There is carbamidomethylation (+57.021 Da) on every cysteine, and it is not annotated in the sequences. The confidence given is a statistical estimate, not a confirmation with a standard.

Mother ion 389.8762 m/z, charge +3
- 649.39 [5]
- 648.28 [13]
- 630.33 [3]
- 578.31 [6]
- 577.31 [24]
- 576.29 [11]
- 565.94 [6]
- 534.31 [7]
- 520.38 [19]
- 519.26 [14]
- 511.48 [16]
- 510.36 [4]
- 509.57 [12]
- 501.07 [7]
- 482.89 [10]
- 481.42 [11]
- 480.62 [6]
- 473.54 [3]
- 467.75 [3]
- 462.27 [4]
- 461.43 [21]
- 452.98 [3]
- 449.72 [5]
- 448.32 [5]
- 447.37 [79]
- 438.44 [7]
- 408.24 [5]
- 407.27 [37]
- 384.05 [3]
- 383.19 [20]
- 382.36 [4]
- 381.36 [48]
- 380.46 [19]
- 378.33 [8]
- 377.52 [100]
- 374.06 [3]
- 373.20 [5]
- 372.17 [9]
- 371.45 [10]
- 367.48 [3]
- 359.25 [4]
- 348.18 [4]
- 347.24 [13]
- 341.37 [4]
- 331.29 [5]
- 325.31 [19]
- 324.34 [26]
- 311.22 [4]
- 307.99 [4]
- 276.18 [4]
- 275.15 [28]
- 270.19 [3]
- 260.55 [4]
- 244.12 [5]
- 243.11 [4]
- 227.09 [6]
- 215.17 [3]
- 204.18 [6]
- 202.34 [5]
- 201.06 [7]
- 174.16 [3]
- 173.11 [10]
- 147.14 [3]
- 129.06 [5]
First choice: RLHLEEDAGK
ID confidence: very strong, 99%
Mods: none
Elemental formula: C49H82N16O17
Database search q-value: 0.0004
From protein: Aspartyl/glutamyl-tRNA(Asn/Gln) amidotransferase subunit B (gatB, O30509)
Neutral mass: 1166.607 Da
Specificity: one end was not made by the enzyme
Peak annotations:
m/z 147.14: y1
m/z 204.18: y2
m/z 275.15: y3
m/z 519.26: y5
m/z 648.28: y6
m/z 381.36: y7(2+)
m/z 449.72: y8(2+)
m/z 270.19: b2
m/z 407.27: b3
m/z 520.38: b4
m/z 447.37: b7(2+)
m/z 482.89: b8(2+)
m/z 511.48: b9(2+)
m/z 372.17: y4-H2O or y7-H2O(2+)
m/z 408.24: b3 iso1

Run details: The sample was sourced from Bacillus subtilis subsp. subtilis str. 168. The protease here was trypsin. Precursor fragmentation: CID. Fragment masses are of low resolution, good to about 0.5 m/z.